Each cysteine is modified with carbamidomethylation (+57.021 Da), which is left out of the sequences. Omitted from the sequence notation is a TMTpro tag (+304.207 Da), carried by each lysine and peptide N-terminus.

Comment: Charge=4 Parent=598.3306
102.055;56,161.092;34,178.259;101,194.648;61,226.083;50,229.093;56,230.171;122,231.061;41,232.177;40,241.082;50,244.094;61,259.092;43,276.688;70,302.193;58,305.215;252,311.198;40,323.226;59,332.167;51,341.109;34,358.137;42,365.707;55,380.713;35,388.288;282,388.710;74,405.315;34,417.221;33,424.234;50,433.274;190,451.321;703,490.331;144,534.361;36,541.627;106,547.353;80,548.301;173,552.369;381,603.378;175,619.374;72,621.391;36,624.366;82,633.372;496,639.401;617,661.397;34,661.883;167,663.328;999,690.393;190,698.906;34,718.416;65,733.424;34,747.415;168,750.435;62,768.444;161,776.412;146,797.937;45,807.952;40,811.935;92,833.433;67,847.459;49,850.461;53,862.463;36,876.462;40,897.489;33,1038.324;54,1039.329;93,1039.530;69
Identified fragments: 102.055 -> imm E, 226.083 -> int. NE-H2O, 229.093 -> int. GGN, 231.061 -> int. DD, 241.082 -> int. EE-H2O, 244.094 -> int. NE, 259.092 -> int. EE, 276.688 -> y2(2+), 305.215 -> whole tag, 311.198 -> y3-H2O(2+), 358.137 -> int. GGNE, 433.274 -> b1, 451.321 -> y1, 490.331 -> int. GK, 534.361 -> y2-H2O, 547.353 -> int. GKG, 548.301 -> b2, 552.369 -> y2, 621.391 -> y3-H2O, 624.366 -> b6-H2O(2+), 633.372 -> b6(2+), 639.401 -> y3, 661.397 -> int. KGGN, 661.883 -> b7(2+), 663.328 -> b3, 690.393 -> b8(2+), 747.415 -> b9(2+), 750.435 -> y4-H2O, 768.444 -> y4, 776.412 -> b4, 807.952 -> y10(2+), 811.935 -> b10(2+), 833.433 -> b5, 876.462 -> b11(2+), 897.489 -> y5
Peptide candidates:
  QDDLGKGGNEESTK, probability 99%
Modified residues: only the fixed ones
Molecular formula: C82[13C]21H171N21[15N]6O36
Monoisotopic mass: 2389.2907 Da
Explained intensity: 75%
Bonds covered: 13 of 13
Protein: Superoxide dismutase [Cu-Zn] (Sod1, P08228)

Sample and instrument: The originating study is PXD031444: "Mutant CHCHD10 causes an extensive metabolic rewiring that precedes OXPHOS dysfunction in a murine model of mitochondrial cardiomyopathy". The sample was taken from Mus musculus. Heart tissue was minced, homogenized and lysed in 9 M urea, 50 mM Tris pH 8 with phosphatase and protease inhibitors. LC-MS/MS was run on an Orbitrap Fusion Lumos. Digestion enzyme: trypsin. MS instrument: Orbitrap Fusion Lumos | fragmentation: HCD.